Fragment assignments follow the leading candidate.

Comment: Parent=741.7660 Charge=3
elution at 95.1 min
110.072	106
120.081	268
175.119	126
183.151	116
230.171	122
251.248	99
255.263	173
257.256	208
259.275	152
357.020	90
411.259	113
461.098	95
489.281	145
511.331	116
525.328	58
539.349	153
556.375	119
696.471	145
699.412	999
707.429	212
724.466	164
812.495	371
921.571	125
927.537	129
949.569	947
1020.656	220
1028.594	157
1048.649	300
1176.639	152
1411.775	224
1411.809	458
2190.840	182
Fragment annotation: 175.119 = y1 +R | 489.281 = y4 +SNI | 699.412 = y6 +PI | 812.495 = y7 +I | 927.537 = y8 +D | 556.375 = b3 +(tmt)-RVA | 724.466 = b5 +PA | 411.259 = b6++ +P | 949.569 = b8 +AG | 1048.649 = b9 +V | 1411.775 = b12 +FTD | 539.349 = b3-NH3 | 707.429 = b5-NH3 | 696.471 = a5 | 120.081 = Imm-F | 230.171 = cleaved tag
Candidate: (tmt)-RVAPAPAGVFTDIPISNIR - 99%
PTMs: a TMT 6/10/11-plex tag on the N-terminus
Molecular formula: C98[13C]4H168N27[15N]O27
Matched intensity: 64%
Bond coverage: 10 of 18
From protein: Dihydrolipoyllysine-residue acetyltransferase component of pyruvate dehydrogenase complex, mitochondrial (Dlat, Q8BMF4)
Observed mass: 2222.276 Da
Order not shown by the fragments: R1-A3, P4-A5, A7-G8, F10-T11, P14-I15, S16-I18

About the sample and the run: Organism of origin: Mus musculus. The study asks how the Mediator kinases CDK8 and CDK19 control intestinal secretory cell differentiation. Mouse small intestinal organoids lacking both kinases were compared with wild-type organoids by phospho-proteomics, and Mediator and SWI/SNF interactors were identified by immunoprecipitation (MED1, MED12, ARID1A, IgG controls). The one deposited run is a TMT-multiplexed mix of conditions. Sample details: material: small intestinal organoids. The proteins underwent trypsin digestion. The instrument used was Orbitrap Exploris 480.